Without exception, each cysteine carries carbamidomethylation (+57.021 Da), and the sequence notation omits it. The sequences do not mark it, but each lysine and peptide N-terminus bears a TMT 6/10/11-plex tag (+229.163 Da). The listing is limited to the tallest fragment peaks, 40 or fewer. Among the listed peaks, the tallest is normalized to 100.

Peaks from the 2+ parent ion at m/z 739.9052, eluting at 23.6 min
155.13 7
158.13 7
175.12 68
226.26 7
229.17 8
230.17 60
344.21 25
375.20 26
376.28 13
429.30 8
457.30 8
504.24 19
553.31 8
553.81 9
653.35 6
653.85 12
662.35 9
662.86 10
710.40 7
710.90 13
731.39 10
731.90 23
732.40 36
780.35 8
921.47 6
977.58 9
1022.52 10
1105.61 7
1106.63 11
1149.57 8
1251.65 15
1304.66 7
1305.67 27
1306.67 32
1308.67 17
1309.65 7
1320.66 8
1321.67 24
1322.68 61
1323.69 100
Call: NITCQQEK
P(correct): 90%
Theoretical neutral mass: 1477.7965 Da
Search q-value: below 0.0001
Protein's organism: Homo sapiens
Order not shown by the fragments: C4-E7
Matched peaks: 376.28 -> y1, 921.47 -> y5, 1022.52 -> y6, 344.21 -> b1, 457.30 -> b2, 429.30 -> a2, 731.39 -> prec-NH3++, 230.17 -> cleaved tag

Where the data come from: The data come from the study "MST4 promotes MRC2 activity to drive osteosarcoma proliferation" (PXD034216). The sample material stems from Homo sapiens. Experimental condition: strain: SaOS-2; material: osteosarcoma cells; tmt mix: MST4 overexpression and empty vector control, three replicates each. Enzymatic digestion was performed using trypsin. The measurements used Orbitrap Fusion as the mass spectrometer and HCD for fragmentation.